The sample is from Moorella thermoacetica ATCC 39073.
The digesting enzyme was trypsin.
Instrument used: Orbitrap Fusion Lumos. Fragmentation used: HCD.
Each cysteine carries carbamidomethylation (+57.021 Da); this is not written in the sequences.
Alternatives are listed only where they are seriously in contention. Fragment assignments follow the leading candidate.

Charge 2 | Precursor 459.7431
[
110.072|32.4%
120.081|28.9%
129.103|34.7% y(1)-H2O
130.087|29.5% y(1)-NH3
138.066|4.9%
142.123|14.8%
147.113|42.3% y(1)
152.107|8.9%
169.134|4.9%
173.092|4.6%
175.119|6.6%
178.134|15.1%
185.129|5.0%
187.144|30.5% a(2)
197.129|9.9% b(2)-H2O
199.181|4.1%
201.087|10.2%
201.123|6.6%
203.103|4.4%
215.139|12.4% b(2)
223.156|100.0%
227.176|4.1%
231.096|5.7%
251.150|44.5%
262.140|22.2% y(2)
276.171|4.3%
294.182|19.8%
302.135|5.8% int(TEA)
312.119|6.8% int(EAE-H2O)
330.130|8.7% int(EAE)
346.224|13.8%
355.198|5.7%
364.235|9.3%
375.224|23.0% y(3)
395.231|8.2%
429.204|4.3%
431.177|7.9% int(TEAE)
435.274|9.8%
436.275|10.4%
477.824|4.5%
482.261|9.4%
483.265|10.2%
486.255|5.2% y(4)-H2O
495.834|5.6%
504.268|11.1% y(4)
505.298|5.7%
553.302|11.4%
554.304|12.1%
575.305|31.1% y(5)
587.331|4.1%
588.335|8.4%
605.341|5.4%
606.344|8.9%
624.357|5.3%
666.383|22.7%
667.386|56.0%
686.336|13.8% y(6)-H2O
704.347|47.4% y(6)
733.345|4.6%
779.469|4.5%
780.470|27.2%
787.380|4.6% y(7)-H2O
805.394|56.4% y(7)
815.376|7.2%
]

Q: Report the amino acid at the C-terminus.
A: Lysine (K)

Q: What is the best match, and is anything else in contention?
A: LTEAELDK
P(correct): 99%
Alternatives: none found
Further peaks fit a co-eluting peptide: HILASTFK (2+), giving b(2) 251.15, y(2) 294.18, b(3) 364.24, y(3) 395.23, b(4) 435.27, y(4) 482.26, y(5) 553.30, y(6) 666.38, y(7) 779.47